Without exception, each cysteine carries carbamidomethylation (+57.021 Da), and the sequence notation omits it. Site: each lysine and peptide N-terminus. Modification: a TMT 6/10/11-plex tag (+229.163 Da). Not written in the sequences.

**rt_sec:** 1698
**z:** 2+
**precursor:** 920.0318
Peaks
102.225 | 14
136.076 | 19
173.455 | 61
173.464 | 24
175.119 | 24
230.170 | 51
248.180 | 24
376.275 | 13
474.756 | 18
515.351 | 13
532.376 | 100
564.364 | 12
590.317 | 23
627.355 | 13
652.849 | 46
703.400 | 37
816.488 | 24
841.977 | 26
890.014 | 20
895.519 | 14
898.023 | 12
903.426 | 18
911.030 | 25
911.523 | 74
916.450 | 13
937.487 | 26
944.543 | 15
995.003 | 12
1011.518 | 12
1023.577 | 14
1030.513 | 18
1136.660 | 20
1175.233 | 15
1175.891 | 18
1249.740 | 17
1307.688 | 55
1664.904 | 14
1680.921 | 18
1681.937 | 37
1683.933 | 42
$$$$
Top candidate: SCLLLQFTDKR (99%)
Molecular formula: C76[13C]8H141N19[15N]2O22S
Explained intensity: 48%
Backbone bonds with an ion: 6 of 10
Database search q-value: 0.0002
Neutral mass: 1838.049 Da
Fragment assignments: 175.119 -> y(1) +R, 532.376 -> y(2) +K, 895.519 -> y(5) +FTD, 1023.577 -> y(6) +Q, 1136.660 -> y(7) +L, 1249.740 -> y(8) +L, 590.317 -> b(3) +SCL, 703.400 -> b(4) +L, 816.488 -> b(5) +L, 944.543 -> b(6) +Q, 1307.688 -> b(9) +FTD, 515.351 -> y(2)-NH3, 911.030 -> precursor-H2O++, 911.523 -> precursor-NH3++, 230.170 -> tag ion

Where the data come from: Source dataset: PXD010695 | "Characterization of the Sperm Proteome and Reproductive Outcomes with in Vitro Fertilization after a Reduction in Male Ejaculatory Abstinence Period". Material from Homo sapiens was analysed. Protein digestion was performed with trypsin. The mass spectrometer used was Orbitrap Fusion, with HCD as the fragmentation method.